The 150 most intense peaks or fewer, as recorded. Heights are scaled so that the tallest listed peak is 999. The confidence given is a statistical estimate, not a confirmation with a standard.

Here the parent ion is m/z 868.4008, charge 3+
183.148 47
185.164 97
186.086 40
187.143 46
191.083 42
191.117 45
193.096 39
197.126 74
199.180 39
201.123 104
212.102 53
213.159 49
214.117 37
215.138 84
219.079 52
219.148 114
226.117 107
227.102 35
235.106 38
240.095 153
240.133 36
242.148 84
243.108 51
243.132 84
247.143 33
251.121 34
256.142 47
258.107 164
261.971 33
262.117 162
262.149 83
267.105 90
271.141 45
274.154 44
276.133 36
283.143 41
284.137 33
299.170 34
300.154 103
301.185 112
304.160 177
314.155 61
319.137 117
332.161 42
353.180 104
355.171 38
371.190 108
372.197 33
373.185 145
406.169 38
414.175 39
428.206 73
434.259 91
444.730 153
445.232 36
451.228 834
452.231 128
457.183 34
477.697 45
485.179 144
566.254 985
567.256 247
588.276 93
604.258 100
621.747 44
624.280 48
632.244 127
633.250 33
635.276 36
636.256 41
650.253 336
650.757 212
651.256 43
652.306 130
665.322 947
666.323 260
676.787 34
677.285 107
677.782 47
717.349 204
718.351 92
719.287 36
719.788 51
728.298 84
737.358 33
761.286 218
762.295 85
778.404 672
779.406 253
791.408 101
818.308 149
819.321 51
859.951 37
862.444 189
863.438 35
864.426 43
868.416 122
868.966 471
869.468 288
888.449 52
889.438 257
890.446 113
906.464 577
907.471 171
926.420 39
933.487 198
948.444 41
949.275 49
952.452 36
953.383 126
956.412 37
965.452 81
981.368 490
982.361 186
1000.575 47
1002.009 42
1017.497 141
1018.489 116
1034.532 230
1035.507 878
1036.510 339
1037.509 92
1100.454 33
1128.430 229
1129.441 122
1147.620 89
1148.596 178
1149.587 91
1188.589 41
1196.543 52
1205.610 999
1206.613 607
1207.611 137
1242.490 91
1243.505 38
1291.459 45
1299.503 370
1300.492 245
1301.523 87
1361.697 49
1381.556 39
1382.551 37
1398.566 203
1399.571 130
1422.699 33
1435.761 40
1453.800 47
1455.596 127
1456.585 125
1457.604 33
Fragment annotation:
y10 1205.610
y4 566.254
y5 665.322
y8 1035.507
y3 451.228
y6 778.404
y10 isotope 1206.613
y7 906.464
b8 981.368
b11 1299.503
y8 isotope 1036.510
b11++ 650.253
y5 isotope 666.323
y7-NH3 889.438
y6 isotope 779.406
y4 isotope 567.256
b9 1128.430
b6 761.286
b11++ isotope 650.757
b12 1398.566
y9 1148.596
y2 304.160
y7 isotope 907.471
internal EQ 258.107
internal FN 262.117
internal EQ-H2O 240.095
y7-H2O++ 444.730
b7 818.308
b4 485.179
y8-H2O 1017.497
y10 2nd isotope 1207.611
b12 isotope 1399.571
y3 isotope 452.231
b13 1455.596
b5 632.244
a8 953.383
b9 isotope 1129.441
internal FNG 319.137
y7-NH3 isotope 890.446
internal LEQ 371.190
y3++ 226.117
internal LEQ-H2O 353.180
internal GLE 300.154
internal LV-CO 185.164
y8 2nd isotope 1037.509
b10 1242.490
b6 isotope 762.295
internal QL 242.148
b13++ 728.298
internal LE 243.132
internal LE-CO 215.138
y7-H2O 888.449
b2 219.079
b13-NH3++ 719.788
y12 1361.697
internal LV 213.159
internal NGV 271.141
b10++ 621.747
b11++ 2nd isotope 651.256
a2 191.083
y10-NH3 1188.589
b12-NH3 1381.556
internal EHF 414.175
internal GVG 214.117
b12-NH3 isotope 1382.551
y7-H2O++ isotope 445.232
b13-H2O++ 719.287
a4 457.183
b5 isotope 633.250
internal LEQ isotope 372.197
Suggested sequence: SMEHFEGYFNGVGLEQLVDFER
Match confidence: 99%
Formula: C117H167N29O37S | Mass error: +0.3 ppm | Explained intensity: 70% | Bonds covered: 18 of 21 | Measured neutral mass: 2602.181 Da | Residues whose order the peaks leave open: S1-M2, E3-H4, E21-R22
Apparently also in the isolation window: FVNQYPNTFQFALTAADIESSLK (3+), giving b2 247.143, y4 434.259, b5 652.306, y7 791.408, y8 862.444, y9 933.487, y10 1034.532, y11 1147.620

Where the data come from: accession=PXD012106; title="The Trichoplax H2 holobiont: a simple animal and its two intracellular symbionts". This sample is of Trichoplax sp. H2 origin. The sample: material: whole animals. Cleaved with trypsin. The fragmentation method was HCD, and the measurements were made on Q Exactive.